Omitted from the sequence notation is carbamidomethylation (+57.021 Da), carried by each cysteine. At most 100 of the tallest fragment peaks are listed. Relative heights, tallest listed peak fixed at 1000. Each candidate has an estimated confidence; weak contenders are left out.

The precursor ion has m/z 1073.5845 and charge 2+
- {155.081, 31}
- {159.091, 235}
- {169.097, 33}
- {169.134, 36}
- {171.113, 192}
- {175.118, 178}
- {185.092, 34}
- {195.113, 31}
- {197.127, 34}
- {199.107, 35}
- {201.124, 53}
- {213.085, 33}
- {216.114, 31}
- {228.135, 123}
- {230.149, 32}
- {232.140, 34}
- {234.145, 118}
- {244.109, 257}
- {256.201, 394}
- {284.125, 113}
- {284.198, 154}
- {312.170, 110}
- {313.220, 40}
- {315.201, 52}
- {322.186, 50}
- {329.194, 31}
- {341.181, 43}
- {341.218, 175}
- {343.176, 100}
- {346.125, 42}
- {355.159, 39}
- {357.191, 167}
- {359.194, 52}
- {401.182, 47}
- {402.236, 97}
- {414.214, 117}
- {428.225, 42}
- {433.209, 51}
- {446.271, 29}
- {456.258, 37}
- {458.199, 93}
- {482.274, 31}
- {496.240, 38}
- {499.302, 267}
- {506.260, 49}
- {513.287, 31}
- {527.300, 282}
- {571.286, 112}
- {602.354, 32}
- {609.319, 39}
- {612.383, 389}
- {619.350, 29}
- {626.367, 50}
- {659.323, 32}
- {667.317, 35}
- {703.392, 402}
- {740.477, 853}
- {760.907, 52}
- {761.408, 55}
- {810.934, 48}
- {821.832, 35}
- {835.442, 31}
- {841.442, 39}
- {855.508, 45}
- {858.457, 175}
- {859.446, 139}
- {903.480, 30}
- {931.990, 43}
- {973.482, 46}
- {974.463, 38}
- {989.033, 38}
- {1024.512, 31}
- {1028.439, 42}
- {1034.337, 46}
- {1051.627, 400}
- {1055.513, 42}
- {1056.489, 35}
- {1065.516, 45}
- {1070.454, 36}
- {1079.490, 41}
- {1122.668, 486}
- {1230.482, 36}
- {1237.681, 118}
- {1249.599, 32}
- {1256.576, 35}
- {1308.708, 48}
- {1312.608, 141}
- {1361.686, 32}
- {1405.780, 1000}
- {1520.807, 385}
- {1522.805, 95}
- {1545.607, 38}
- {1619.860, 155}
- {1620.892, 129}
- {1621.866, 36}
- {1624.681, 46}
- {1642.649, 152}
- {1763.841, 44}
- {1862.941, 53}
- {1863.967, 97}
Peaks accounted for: none
Matches: no confident match

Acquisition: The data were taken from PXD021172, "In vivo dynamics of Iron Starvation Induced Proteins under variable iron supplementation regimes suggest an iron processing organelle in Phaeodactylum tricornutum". The sample material stems from Phaeodactylum tricornutum. Conditions of this sample: material: cells. The proteins were cleaved with trypsin. The mass spectrometer used for acquisition was Q Exactive Plus.